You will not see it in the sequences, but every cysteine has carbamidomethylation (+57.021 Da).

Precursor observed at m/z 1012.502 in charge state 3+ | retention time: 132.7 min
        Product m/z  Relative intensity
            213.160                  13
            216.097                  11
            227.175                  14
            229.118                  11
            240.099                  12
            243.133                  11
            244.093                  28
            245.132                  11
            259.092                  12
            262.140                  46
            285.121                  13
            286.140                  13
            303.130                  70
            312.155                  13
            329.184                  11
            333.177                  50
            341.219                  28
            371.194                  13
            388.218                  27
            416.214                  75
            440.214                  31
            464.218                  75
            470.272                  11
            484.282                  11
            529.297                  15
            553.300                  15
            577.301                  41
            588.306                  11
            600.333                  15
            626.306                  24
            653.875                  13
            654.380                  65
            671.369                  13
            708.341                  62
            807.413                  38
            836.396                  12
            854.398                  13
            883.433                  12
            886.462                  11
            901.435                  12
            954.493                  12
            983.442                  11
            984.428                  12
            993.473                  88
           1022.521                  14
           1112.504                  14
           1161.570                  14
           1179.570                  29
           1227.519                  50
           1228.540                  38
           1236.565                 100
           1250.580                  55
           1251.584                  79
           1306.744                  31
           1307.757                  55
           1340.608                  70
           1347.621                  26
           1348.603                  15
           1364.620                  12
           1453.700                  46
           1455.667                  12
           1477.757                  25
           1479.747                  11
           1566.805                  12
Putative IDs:
1) STNLLAAETASLEEQLQGWGEVMLMADK [0.99]
PTMs: none
Share of listed intensity explained: 50%
Taxon: Homo sapiens
Measured neutral mass: 3034.484 Da
Residues whose order the peaks leave open: S1-N3, E8-L16, G18-W19, G20-E21, D27-K28
Marked peaks: 1236.565 = y(11); 993.473 = y(9); 464.218 = y(4); 416.214 = b(4); 303.130 = b(3); 708.341 = y(6); 333.177 = y(3); 262.140 = y(2); 577.301 = y(5); 807.413 = y(7); 341.219 = internal NLL; 388.218 = a(4); 1347.621 = y(12)-NH3; 600.333 = b(6); 529.297 = b(5); 227.175 = internal LL; 286.140 = internal GEV; 285.121 = b(3)-H2O; 371.194 = internal EQL; 671.369 = b(7); 259.092 = internal EE; 1364.620 = y(12); 954.493 = b(10)-H2O; 329.184 = internal TNL; 243.133 = internal LE; 245.132 = internal ML; 229.118 = internal EV; 216.097 = internal TN

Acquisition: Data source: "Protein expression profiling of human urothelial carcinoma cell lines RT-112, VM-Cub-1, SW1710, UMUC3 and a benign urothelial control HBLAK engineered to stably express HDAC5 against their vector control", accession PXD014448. Source species: Homo sapiens. Sample details: strain: UM-UC-3; material: cultured cells; genotype: empty vector control; health: urothelial carcinoma; medium: DMEM GlutaMAX with 10% fetal calf serum. The enzyme used for digestion was trypsin. Setup: Q Exactive, HCD.